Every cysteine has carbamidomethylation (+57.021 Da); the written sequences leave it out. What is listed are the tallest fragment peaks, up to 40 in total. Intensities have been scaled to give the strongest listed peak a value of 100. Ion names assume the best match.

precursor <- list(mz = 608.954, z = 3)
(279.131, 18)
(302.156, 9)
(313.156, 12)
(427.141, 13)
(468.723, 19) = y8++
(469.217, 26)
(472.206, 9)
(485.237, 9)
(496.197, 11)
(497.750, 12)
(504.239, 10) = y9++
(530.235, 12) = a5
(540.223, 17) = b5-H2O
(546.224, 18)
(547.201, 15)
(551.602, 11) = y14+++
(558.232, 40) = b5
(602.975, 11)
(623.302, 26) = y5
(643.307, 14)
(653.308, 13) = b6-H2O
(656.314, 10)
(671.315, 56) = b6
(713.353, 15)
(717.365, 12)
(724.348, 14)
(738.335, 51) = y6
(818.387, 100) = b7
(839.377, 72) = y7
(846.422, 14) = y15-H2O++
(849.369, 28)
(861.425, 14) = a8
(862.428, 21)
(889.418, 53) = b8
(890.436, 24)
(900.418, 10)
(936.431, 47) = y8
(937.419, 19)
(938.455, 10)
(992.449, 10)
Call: DGHFTLFAPTN(+0.98)EAFEK [90%]
PTMs: deamidation on N11
Intensity explained: 61%
Bond coverage: 8 of 15
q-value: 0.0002
Protein match: Periostin (POSTN, Q15063)
Protein positions: 266-281
Species: Homo sapiens
Order not fixed by the main ion series: D1-G2, H3-T5, E12-K16

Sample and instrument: This sample is of Homo sapiens origin. Digestion: trypsin. Source instrument: timsTOF Pro. Note that fragments of known charge are reported as if singly charged.